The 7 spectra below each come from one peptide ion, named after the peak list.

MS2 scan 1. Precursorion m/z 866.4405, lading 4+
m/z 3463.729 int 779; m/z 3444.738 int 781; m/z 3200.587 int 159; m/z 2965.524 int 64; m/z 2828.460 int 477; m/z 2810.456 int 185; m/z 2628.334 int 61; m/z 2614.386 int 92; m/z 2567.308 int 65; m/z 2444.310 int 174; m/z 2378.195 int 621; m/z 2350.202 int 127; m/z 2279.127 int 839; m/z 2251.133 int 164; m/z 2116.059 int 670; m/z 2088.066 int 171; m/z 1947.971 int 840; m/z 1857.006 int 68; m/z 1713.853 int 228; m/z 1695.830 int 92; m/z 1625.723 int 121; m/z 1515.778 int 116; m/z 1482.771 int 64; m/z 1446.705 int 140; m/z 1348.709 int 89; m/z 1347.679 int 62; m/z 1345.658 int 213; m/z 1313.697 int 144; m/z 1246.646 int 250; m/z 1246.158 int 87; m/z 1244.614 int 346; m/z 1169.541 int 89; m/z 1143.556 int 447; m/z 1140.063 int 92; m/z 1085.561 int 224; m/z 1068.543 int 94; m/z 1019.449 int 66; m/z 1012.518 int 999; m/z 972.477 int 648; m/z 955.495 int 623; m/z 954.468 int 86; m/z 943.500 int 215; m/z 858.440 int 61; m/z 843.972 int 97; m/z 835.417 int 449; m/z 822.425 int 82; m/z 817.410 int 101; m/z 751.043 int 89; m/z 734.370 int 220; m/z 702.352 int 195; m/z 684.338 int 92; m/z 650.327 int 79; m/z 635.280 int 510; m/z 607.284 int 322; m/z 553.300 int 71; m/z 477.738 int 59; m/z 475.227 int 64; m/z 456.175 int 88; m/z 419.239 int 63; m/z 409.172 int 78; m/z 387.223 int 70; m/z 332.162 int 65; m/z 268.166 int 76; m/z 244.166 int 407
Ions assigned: 244.166 (y_2 +PK); 734.370 (y_8); 835.417 (y_9 +T); 972.477 (y_10 +H); 1085.561 (y_11 +I); 1515.778 (y_15); 2444.310 (y_24); 2828.460 (y_28); 943.500 (y_28+++); 2965.524 (y_29 +H); 635.280 (b_6); 1019.449 (b_10); 1947.971 (b_19); 2116.059 (b_21 +PA); 2279.127 (b_22 +Y); 1140.063 (b_22++); 2378.195 (b_23 +V); 2628.334 (b_25 +IH); 817.410 (y_9-H2O); 954.468 (y_10-H2O); 477.738 (y_10-H2O++); 1068.543 (y_11-NH3); 2810.456 (y_28-H2O); 409.172 (b_4-H2O); 607.284 (a_6); 2088.066 (a_21); 2251.133 (a_22); 2350.202 (a_23); 268.166 (int(APV)); 332.162 (int(PAY))
Top candidate: [Gln->pyro-Glu]-QDLSAHPDTAPVTGLRPAHPAYVIHTSGSTGTPK - 90%

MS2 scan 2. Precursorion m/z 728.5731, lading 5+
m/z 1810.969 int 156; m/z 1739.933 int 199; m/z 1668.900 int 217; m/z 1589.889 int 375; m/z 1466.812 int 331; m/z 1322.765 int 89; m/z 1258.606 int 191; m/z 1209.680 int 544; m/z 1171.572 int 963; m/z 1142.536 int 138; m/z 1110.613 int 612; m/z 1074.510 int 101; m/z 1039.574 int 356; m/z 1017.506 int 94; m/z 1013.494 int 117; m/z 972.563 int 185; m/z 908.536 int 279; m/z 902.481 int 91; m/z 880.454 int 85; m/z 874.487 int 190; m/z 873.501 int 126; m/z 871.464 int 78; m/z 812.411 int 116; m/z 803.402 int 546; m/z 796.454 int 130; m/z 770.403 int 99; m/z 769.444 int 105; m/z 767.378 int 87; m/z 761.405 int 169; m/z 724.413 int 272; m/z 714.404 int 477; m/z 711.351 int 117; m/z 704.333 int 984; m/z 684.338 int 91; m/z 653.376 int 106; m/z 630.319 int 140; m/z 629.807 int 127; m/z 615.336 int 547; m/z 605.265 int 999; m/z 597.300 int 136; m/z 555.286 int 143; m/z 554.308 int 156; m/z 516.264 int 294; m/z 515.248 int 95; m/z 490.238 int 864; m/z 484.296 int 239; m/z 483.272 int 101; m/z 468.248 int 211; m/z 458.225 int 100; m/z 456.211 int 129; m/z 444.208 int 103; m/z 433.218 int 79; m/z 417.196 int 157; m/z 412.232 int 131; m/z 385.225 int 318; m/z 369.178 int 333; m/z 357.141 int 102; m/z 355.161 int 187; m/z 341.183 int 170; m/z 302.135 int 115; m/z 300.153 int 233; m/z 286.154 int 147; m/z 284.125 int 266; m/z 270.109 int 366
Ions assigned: 433.218 (y_4); 490.238 (y_5 +G); 605.265 (y_6 +D); 704.333 (y_7 +V); 803.402 (y_8 +V); 902.481 (y_9 +V); 1017.506 (y_10 +D); 1074.510 (y_11 +G); 1171.572 (y_12 +P); 1258.606 (y_13 +S); 629.807 (y_13++); 385.225 (b_3 +VVW); 484.296 (b_4 +V); 615.336 (b_5 +M); 714.404 (b_6 +V); 270.109 (int(PGD)); 286.154 (int(VW)); 357.141 (int(SPGD)); 369.178 (int(PGDV)); 417.196 (int(WVM)); 468.248 (int(PGDVV)); 516.264 (int(VWVM))
Top candidate: VVWVMVPAGAATQSTIDELGELLSPGDVVVDGGNSR - 90%

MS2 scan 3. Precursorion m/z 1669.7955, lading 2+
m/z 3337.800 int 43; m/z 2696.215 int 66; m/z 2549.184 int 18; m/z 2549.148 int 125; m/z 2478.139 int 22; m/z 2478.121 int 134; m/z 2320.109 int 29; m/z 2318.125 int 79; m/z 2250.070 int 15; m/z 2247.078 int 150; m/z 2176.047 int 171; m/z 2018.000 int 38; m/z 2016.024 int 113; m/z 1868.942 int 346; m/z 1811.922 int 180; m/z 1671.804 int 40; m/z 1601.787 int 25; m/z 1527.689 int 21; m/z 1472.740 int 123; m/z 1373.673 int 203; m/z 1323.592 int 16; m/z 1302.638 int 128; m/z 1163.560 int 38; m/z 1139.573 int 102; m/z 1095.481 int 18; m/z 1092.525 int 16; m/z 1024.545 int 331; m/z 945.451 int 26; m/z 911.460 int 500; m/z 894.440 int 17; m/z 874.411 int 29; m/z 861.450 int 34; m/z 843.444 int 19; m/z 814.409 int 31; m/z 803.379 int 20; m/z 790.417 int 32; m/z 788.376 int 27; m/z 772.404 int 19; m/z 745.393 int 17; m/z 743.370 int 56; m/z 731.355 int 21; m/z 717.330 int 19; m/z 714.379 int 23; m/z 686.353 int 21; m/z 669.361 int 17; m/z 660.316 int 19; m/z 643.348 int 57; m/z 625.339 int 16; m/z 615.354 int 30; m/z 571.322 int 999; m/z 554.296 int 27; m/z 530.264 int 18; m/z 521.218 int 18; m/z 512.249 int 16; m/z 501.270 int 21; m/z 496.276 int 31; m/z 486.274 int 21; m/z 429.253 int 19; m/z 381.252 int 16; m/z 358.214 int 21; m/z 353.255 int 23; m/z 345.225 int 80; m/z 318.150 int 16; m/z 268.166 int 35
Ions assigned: 345.225 (y_3 +GLR); 571.322 (y_5 +PE); 686.353 (y_6 +D); 743.370 (y_7 +G); 814.409 (y_8 +A); 911.460 (y_9 +P); 1024.545 (y_10 +L); 1139.573 (y_11 +D); 1302.638 (y_12 +Y); 1373.673 (y_13 +A); 1472.740 (y_14 +V); 1601.787 (y_15 +E); 1811.922 (y_17 +PL); 1868.942 (y_18 +G); 2016.024 (y_19 +F); 2176.047 (y_20 +C[Carbamidomethyl]); 2247.078 (y_21 +A); 2318.125 (y_22 +A); 2478.139 (y_23 +C[Carbamidomethyl]); 2549.184 (y_24 +A); 530.264 (b_5); 643.348 (b_6 +I); 790.417 (b_7 +F); 861.450 (b_8 +A); 1092.525 (b_10 +C[Carbamidomethyl]A); 1163.560 (b_11 +A); 1323.592 (b_12 +C[Carbamidomethyl]); 1527.689 (b_14 +FG); 554.296 (y_5-NH3); 894.440 (y_9-NH3); 512.249 (b_5-H2O); 625.339 (b_6-H2O); 772.404 (b_7-H2O); 843.444 (b_8-H2O); 615.354 (a_6); 268.166 (int(LGP)); 358.214 (int(PIF)); 381.252 (int(LGPI)); 429.253 (int(PIFA)); 660.316 (int(PIFAC[Carbamidomethyl]A))
Top candidate: FDLGPIFAC[Carbamidomethyl]AAC[Carbamidomethyl]FGPLEVAYDLPAGDPEGLR - 99%

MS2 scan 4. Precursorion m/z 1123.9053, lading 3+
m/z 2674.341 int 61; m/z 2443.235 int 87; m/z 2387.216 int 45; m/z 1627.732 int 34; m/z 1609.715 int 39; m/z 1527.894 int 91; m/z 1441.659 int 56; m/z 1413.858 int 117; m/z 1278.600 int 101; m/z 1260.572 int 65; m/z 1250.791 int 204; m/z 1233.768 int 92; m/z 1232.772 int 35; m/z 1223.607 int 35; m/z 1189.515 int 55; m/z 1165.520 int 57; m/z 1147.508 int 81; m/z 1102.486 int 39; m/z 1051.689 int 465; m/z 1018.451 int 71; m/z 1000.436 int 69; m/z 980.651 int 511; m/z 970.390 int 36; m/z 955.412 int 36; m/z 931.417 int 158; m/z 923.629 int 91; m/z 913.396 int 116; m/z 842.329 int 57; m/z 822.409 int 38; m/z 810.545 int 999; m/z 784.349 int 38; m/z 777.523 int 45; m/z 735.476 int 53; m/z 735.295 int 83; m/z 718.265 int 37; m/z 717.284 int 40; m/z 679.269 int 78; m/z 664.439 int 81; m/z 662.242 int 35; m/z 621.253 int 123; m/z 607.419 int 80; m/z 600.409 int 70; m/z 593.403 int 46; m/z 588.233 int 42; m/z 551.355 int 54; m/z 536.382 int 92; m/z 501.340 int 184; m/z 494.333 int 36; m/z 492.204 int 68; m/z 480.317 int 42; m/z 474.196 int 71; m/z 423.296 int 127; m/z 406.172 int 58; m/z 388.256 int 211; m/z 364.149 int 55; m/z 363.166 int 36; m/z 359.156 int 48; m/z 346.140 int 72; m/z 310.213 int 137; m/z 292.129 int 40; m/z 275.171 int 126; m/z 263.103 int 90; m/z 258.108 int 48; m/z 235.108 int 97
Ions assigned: 275.171 (y_3 +AGK); 388.256 (y_4 +L); 501.340 (y_5 +I); 600.409 (y_6 +V); 810.545 (y_8 +PL); 923.629 (y_9 +I); 980.651 (y_10 +G); 1051.689 (y_11 +A); 1250.791 (y_13 +QA); 1413.858 (y_14 +Y); 1527.894 (y_15 +N); 263.103 (b_2 +DF); 364.149 (b_3 +T); 492.204 (b_4 +Q); 621.253 (b_5 +E); 735.295 (b_7 +GG); 931.417 (b_9 +PV); 1018.451 (b_10 +S); 1165.520 (b_11 +F); 1278.600 (b_12 +I); 1441.659 (b_13 +Y); 1627.732 (b_15 +DA); 1233.768 (y_13-NH3); 346.140 (b_3-H2O); 474.196 (b_4-H2O); 717.284 (b_7-H2O); 718.265 (b_7-NH3); 1000.436 (b_10-H2O); 1147.508 (b_11-H2O); 1609.715 (b_15-H2O); 235.108 (a_2); 258.108 (int(QE)); 292.129 (int(YQ)); 310.213 (int(PLV)); 359.156 (int(TQE)); 363.166 (int(YQA)); 406.172 (int(QNY)); 423.296 (int(IPLV)); 536.382 (int(PLVIL)); 607.419 (int(PLVILA))
Top candidate: DFTQEGGPVSFIYDASQNYQAAGIPLVILAGK - 99%

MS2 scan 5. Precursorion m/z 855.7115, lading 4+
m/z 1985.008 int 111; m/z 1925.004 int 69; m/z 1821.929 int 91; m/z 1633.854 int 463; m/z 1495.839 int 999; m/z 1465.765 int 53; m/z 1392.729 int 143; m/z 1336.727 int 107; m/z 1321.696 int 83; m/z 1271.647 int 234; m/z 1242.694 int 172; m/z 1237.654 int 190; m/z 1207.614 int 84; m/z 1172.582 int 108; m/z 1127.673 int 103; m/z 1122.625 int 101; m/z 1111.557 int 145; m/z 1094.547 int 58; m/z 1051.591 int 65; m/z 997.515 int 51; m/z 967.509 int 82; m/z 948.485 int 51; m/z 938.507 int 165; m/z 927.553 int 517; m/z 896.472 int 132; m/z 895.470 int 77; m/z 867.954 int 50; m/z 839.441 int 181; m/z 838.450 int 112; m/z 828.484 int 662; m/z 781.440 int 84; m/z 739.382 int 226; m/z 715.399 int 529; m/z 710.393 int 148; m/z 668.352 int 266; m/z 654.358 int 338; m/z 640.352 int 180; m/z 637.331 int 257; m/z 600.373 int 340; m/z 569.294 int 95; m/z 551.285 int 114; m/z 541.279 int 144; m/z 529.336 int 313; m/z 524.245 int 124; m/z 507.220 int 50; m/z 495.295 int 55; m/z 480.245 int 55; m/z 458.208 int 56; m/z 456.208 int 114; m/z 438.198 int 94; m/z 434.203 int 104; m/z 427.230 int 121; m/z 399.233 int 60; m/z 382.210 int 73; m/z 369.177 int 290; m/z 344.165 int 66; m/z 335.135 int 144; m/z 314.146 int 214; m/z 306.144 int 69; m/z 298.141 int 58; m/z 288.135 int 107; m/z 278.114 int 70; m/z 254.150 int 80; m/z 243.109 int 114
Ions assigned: 529.336 (y_5); 600.373 (y_6 +A); 715.399 (y_7 +D); 828.484 (y_8 +L); 927.553 (y_9 +V); 1127.673 (y_11 +SL); 1242.694 (y_12 +D); 1495.839 (y_15 +PGV); 243.109 (b_3 +GGQ); 314.146 (b_4 +A); 427.230 (b_5 +I); 541.279 (b_6 +N); 654.358 (b_7 +L); 997.515 (b_10 +PM[Oxidation]V); 1111.557 (b_12 +GG); 1321.696 (b_14 +PI); 1392.729 (b_15 +A); 1925.004 (b_20); 524.245 (b_6-NH3); 637.331 (b_7-NH3); 399.233 (a_5); 254.150 (int(VPG)); 278.114 (int(YN)); 335.135 (int(GYN)); 344.165 (int(PM[Oxidation]V)); 369.177 (int(PGVD)); 434.203 (int(VGYN)); 456.208 (int(PGVDS)); 458.208 (int(PM[Oxidation]VGG)); 569.294 (int(PGVDSL))
Top candidate: GGQAINLPM[Oxidation]VGGPIAVGYNVPGVDSLVLDAPTLAK - 99%

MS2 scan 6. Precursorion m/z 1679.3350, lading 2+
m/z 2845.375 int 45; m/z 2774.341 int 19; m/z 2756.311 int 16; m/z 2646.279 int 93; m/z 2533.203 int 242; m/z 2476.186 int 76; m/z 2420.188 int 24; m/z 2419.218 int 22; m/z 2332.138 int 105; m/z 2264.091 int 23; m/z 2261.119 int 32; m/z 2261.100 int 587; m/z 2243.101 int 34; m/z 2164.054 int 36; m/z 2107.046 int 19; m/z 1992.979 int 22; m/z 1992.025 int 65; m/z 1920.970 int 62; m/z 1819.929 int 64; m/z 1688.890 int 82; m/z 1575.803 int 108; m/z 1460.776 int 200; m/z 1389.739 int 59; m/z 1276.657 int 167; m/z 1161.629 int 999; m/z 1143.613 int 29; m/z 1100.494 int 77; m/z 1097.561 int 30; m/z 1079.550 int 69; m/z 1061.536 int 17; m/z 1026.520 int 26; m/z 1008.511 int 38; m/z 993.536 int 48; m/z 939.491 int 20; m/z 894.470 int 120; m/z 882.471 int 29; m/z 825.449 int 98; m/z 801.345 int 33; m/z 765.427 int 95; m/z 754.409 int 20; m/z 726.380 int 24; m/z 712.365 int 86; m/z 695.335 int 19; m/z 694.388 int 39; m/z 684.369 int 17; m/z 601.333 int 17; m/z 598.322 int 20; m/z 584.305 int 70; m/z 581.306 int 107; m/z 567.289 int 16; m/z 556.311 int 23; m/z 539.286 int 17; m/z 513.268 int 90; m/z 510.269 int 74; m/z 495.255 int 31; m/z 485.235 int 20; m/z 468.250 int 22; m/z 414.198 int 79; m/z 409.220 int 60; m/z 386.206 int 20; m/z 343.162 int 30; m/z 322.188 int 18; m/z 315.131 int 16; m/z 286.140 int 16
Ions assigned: 322.188 (y_2 +FR); 409.220 (y_3 +S); 510.269 (y_4 +T); 581.306 (y_5 +A); 694.388 (y_6 +L); 765.427 (y_7 +A); 894.470 (y_8 +E); 993.536 (y_9 +V); 1161.629 (y_11 +PA); 1276.657 (y_12 +D); 1389.739 (y_13 +L); 1460.776 (y_14 +A); 1575.803 (y_15 +D); 1688.890 (y_16 +L); 1819.929 (y_17 +M); 1920.970 (y_18 +T); 1992.025 (y_19 +A); 2107.046 (y_20 +D); 2164.054 (y_21 +G); 2261.119 (y_22 +P); 2332.138 (y_23 +A); 2476.186 (y_25 +GS); 343.162 (b_4); 414.198 (b_5 +A); 513.268 (b_6 +V); 584.305 (b_7 +A); 712.365 (b_8 +Q); 825.449 (b_9 +L); 882.471 (b_10 +G); 939.491 (b_11 +G); 1026.520 (b_12 +S); 1097.561 (b_13 +A); 1143.613 (y_11-H2O); 2243.101 (y_22-H2O); 495.255 (b_6-H2O); 695.335 (b_8-NH3); 1008.511 (b_12-H2O); 1079.550 (b_13-H2O); 386.206 (a_5); 556.311 (a_7); 684.369 (a_8); 286.140 (int(VDA)); 468.250 (int(PAVEA))
Top candidate: AGVDAVAQLGGSAPGDATMLDALDPAVEALATSFR - 99%

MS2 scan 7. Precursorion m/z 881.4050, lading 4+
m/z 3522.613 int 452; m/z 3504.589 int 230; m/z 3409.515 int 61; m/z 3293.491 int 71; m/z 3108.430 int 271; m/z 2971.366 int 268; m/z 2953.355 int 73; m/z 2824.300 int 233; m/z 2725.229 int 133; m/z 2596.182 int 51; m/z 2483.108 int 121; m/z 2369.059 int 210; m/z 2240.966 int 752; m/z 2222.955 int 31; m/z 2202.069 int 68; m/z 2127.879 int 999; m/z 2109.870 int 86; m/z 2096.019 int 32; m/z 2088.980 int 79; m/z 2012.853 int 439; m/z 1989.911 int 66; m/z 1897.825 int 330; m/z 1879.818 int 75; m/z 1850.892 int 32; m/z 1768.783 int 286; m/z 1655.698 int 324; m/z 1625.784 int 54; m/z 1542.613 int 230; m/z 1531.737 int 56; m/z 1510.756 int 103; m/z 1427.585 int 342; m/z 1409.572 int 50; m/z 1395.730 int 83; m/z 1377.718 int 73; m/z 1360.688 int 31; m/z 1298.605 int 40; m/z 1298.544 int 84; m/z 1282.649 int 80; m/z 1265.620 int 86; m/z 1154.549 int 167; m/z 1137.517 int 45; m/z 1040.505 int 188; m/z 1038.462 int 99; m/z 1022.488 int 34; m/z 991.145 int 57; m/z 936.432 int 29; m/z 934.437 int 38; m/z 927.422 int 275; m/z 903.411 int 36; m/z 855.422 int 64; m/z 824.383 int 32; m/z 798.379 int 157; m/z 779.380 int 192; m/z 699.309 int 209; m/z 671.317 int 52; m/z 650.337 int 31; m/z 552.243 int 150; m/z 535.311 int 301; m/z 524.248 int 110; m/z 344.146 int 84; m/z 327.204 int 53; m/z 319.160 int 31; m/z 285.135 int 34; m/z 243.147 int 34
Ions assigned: 535.311 (y_4); 650.337 (y_5 +D); 779.380 (y_6 +E); 1038.462 (y_9 +SGD); 1298.544 (y_11 +ME); 1427.585 (y_12 +E); 1542.613 (y_13 +D); 1655.698 (y_14 +L); 1768.783 (y_15 +L); 1897.825 (y_16 +E); 2012.853 (y_17 +D); 2127.879 (y_18 +D); 2240.966 (y_19 +L); 2369.059 (y_20 +K); 2483.108 (y_21 +N); 2596.182 (y_22 +L); 1298.605 (y_22++); 2725.229 (y_23 +E); 2824.300 (y_24 +V); 2971.366 (y_25 +F); 3108.430 (y_26 +H); 824.383 (y_28++++ +DA); 3409.515 (y_29 +D); 344.146 (b_3 +LDD); 552.243 (b_5 +AH); 699.309 (b_6 +F); 798.379 (b_7 +V); 927.422 (b_8 +E); 1040.505 (b_9 +L); 1154.549 (b_10 +N); 1282.649 (b_11 +K); 1395.730 (b_12 +L); 1510.756 (b_13 +D); 1625.784 (b_14 +D); 2096.019 (b_18); 1409.572 (y_12-H2O); 1879.818 (y_16-H2O); 2109.870 (y_18-H2O); 2222.955 (y_19-H2O); 2953.355 (y_25-H2O); 1022.488 (b_9-H2O); 1137.517 (b_10-NH3); 1265.620 (b_11-NH3); 1377.718 (b_12-H2O); 1850.892 (b_16-NH3); 524.248 (a_5); 671.317 (a_6); 3522.613 (p); 243.147 (int(NK)); 285.135 (int(HF))
Top candidate: LDDAHFVELNKLDDELLDEMESGDEDGFRR - 99%

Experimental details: Organism of origin: Streptomyces rimosus subsp. rimosus. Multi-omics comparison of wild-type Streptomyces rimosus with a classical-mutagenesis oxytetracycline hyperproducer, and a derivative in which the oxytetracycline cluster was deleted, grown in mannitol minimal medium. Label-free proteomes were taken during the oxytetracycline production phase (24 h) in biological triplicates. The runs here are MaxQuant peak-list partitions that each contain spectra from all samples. Digestion was done with trypsin. Which instrument? Q Exactive HF. The software merged each recognised isotope cluster into one peak at charge 1.